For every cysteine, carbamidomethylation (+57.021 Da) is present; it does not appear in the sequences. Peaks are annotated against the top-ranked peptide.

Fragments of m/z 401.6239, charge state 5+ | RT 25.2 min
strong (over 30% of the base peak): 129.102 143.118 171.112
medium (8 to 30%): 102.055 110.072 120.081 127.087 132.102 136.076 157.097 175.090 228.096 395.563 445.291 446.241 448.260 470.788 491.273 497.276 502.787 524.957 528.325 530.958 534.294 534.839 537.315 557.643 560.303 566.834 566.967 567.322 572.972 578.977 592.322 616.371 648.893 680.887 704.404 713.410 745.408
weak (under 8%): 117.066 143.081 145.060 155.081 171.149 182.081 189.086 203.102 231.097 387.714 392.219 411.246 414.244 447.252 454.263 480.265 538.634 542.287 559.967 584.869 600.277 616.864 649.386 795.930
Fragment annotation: 102.055 imm. E | 117.066 int GS-CO | 129.102 int VG-CO | 143.118 a2 | 145.060 int GS | 157.097 int VG | 171.112 b2 | 189.086 int ST | 203.102 int TE-CO | 231.097 int TE | 411.246 y11^3 | 414.244 y8-CH4SO^2 | 445.291 y4 | 446.241 y8^2 | 454.263 y12^3 | 470.788 y9-CH4SO^2 | 497.276 y13^3 | 502.787 y9^2 | 528.325 y5-CH4SO | 530.958 y14^3 | 559.967 y15^3 | 560.303 y15^3 M+1 | 566.834 y10^2 | 578.977 y16^3 | 592.322 y5 | 616.371 y11^2 | 648.893 y12-CH4SO^2 | 680.887 y12^2 | 713.410 y13-CH4SO^2 | 745.408 y13^2 | 795.930 y14^2
Proposed sequence: AVVGSTEEVKIGNKM(+15.99)AKAR, secure, 99%
Mods: oxidation on M15; Chemical formula: C84H150N26O28S; Calculated mass: 2003.0834 Da; Error: -0.1 ppm; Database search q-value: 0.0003; Species: Homo sapiens; Specificity: one end was not made by the enzyme

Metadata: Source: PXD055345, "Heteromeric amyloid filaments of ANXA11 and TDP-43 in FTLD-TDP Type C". The origin of the sample is Homo sapiens. Experimental condition: material: prefrontal cortex, sarkosyl-insoluble filament extract; clinical group: FTLD-TDP type C; extract: sarkosyl-insoluble, chymotrypsin digest; fraction: 3. Protease for the digest: chymotrypsin. Tandem mass spectra were obtained on Q Exactive Plus by means of HCD fragmentation.